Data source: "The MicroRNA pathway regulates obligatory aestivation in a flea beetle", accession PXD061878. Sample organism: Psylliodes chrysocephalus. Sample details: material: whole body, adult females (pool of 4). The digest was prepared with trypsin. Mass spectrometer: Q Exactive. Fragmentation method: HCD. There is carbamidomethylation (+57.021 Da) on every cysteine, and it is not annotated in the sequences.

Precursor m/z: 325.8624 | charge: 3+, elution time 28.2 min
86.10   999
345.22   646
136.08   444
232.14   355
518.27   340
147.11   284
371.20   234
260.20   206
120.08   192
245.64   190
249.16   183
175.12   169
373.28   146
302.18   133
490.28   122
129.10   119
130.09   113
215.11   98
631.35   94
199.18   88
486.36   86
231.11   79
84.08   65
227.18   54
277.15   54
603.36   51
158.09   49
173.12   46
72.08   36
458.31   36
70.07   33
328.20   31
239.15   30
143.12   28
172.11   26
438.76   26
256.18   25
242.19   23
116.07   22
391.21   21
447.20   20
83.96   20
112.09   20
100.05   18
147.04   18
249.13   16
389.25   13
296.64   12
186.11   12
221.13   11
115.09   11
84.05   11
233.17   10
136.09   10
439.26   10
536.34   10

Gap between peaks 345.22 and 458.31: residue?
gap=113.09; residue=leucine or isoleucine (L/I); residue mass=113.08

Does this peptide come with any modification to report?
No, there is none to report.

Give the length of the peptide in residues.
A total of 8 residues.

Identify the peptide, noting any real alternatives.
VRDFLLGR (99%)

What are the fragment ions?
Imm-V 72.08, Imm-L/I 86.10, Imm-R-NH3 112.09, b_2-NH3^2 120.08, y_1-NH3 158.09, y_3^2 173.12, y_1 175.12, b_3^2 186.11, int(LL-CO) 199.18, y_2-NH3 215.11, int(LL) 227.18, y_2 232.14, b_2-NH3 239.15, b_2 256.18, y_3-NH3 328.20, y_3 345.22, b_3 371.20, y_7^2 438.76, y_4 458.31, a_4 490.28, b_4 518.27, a_5 603.36, b_5 631.35

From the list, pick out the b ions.
b2, b3, b4 and b5.

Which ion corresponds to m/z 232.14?
The peak at m/z 232.14 is y_2: the last 2 residues (GR), charge 1+.

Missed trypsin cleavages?
The sequence shows 1: after R2.

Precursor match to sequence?
Using the theoretical m/z of 325.8627, one obtains an error of -0.8 ppm.